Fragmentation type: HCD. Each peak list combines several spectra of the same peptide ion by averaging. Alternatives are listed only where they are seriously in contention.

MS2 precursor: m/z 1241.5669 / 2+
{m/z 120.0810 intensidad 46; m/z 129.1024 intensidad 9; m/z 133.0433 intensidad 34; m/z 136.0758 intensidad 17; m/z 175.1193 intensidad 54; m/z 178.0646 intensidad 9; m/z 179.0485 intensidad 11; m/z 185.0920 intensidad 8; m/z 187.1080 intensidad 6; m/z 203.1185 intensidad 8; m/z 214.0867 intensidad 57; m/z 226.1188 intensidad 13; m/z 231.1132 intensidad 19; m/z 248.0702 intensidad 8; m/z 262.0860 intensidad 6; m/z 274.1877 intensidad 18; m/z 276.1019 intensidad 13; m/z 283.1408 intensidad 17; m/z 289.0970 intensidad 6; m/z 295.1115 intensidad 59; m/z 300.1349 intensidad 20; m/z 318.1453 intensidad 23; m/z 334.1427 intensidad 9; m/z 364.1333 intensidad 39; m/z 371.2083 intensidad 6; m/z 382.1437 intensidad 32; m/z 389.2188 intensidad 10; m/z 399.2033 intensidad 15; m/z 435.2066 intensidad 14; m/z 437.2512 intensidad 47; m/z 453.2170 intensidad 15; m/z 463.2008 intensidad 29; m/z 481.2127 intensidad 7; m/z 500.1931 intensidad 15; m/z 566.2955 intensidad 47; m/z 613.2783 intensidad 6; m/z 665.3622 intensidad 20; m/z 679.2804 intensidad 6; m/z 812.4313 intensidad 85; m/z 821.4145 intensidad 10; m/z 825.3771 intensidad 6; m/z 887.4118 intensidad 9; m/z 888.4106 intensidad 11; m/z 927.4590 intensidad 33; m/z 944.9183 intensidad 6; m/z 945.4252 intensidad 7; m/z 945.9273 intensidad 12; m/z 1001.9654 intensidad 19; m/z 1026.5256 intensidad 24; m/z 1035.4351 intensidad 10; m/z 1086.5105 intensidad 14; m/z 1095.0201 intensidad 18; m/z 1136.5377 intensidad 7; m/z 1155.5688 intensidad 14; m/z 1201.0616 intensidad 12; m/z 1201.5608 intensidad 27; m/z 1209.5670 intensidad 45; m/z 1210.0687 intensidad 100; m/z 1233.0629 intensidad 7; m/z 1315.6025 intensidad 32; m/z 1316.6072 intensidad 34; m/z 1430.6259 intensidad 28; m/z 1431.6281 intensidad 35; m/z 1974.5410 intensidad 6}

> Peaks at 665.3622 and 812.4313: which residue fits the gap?
For a gap of 147.0691, the match is phenylalanine (F), with residue mass 147.0684.

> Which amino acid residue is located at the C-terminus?
Arginine, symbol R.

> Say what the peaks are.
- 1210.0687: p-CH4SO^2 M+1
- 812.4313: y6
- 295.1115: b2
- 175.1193: y1
- 437.2512: y3
- 566.2955: y4
- 120.0810: imm(F)
- 1209.5670: p-CH4SO^2
- 364.1333: b3-H2O
- 1431.6281: y11 M+1
- 133.0433: imm(C(cam))
- 1316.6072: y10 M+1
- 927.4590: y7
- 382.1437: b3
- 1315.6025: y10
- 463.2008: b4-H2O
- 1430.6259: y11
- 1026.5256: y8
- 318.1453: b3-CH4SO
- 665.3622: y5
- 231.1132: b2-CH4SO
- 274.1877: y2
- 136.0758: imm(Y)
- 453.2170: a4
- 1155.5688: y9
- 945.9273: y15^2 M+2
- 887.4118: y14^2
- 334.1427: int(M(ox)SV)
- 1233.0629: p-NH3^2
- 945.4252: y15^2 M+1
- 481.2127: b4
- 187.1080: int(SV)
- 944.9183: y15^2

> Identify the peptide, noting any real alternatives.
FM(ox)SVLDTNKDC(cam)EVDFVEYVR (99%)

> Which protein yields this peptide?
Protein S100-A3 (S100A3, P33764), residues 58 to 77.